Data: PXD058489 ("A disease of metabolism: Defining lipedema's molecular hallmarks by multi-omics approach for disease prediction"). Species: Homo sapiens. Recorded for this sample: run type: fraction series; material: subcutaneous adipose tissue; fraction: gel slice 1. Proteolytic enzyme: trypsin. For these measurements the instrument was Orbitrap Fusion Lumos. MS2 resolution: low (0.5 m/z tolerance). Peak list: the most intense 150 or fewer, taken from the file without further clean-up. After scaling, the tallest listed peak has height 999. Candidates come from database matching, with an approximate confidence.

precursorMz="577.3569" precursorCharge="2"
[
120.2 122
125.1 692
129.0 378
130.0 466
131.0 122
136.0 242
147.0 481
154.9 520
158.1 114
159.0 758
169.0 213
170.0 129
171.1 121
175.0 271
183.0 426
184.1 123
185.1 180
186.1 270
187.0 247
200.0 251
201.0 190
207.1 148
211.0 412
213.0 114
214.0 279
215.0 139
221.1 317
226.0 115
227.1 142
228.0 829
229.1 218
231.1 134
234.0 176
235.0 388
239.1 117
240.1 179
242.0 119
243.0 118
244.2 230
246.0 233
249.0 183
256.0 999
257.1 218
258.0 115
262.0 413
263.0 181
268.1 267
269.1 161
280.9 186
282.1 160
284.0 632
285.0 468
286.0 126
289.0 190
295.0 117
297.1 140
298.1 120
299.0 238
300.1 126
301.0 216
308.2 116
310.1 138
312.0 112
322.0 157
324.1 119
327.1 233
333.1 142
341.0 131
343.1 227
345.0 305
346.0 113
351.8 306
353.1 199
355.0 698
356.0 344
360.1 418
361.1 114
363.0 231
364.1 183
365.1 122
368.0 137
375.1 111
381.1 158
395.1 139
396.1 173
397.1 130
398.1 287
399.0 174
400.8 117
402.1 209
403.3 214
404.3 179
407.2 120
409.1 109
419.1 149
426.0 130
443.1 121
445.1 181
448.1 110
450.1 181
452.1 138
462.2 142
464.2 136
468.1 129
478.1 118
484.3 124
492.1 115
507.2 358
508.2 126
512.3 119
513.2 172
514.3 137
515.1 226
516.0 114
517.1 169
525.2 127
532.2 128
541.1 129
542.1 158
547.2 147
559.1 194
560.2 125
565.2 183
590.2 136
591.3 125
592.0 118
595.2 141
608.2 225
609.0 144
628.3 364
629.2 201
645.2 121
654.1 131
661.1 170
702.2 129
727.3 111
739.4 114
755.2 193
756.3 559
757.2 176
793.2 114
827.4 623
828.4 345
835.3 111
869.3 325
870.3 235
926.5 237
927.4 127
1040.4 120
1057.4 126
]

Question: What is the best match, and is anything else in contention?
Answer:
  QVGLKKPVER (99%)

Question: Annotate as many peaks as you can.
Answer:
- 175.0: y(1)
- 628.3: y(5)
- 756.3: y(6)
- 869.3: y(7)
- 926.5: y(8)
- 228.0: b(2)
- 398.1: b(4)
- 211.0: b(2)-NH3
- 268.1: b(3)-NH3
- 381.1: b(4)-NH3
- 200.0: a(2)
- 757.2: y(6) M+1
- 927.4: y(8) M+1